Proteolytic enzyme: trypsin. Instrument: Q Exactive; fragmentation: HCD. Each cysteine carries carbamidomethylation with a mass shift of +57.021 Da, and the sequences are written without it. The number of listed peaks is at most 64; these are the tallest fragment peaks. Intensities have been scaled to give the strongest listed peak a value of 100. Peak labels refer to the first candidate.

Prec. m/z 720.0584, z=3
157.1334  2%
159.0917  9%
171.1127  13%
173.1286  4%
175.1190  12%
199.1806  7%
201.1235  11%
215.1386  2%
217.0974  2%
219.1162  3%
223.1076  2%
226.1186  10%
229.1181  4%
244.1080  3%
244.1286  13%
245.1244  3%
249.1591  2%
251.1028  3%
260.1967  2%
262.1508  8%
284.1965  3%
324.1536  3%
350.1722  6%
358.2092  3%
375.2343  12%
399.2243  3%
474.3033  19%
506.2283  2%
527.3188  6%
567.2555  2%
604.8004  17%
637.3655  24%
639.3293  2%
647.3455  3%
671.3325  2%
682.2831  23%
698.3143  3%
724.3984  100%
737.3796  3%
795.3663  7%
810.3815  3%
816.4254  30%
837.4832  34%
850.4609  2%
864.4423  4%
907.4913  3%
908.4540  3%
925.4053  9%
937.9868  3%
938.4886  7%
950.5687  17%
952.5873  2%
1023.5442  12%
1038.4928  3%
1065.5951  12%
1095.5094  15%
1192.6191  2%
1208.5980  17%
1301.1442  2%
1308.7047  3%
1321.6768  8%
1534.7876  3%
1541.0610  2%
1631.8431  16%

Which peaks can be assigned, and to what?
m/z 175.1190: y1
m/z 262.1508: y2
m/z 375.2343: y3
m/z 474.3033: y4
m/z 637.3655: y5
m/z 724.3984: y6
m/z 837.4832: y7
m/z 950.5687: y8
m/z 1065.5951: y9
m/z 1308.7047: y11
m/z 1534.7876: y13
m/z 1631.8431: y14
m/z 816.4254: y14^2
m/z 937.9868: y16^2
m/z 171.1127: b2
m/z 284.1965: b3
m/z 399.2243: b4
m/z 527.3188: b5
m/z 850.4609: b8
m/z 907.4913: b9
m/z 1208.5980: b11
m/z 604.8004: b11^2
m/z 1321.6768: b12
m/z 245.1244: y2-NH3
m/z 358.2092: y3-NH3
m/z 173.1286: int(IS-CO)
m/z 201.1235: int(IS)
m/z 223.1076: int(SY-CO)
m/z 229.1181: int(ID)
m/z 244.1080: int(GW)
m/z 244.1286: int(DK)
m/z 251.1028: int(SY)
m/z 324.1536: int(PPE)
m/z 350.1722: int(SYV)
m/z 567.2555: int(PPEGW)
m/z 682.2831: int(PPEGWD)
m/z 698.3143: int(PEGWDL)
m/z 159.0917: Imm-W

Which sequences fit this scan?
{"IGIDKPPEGWDLISYVLSR": "confident"}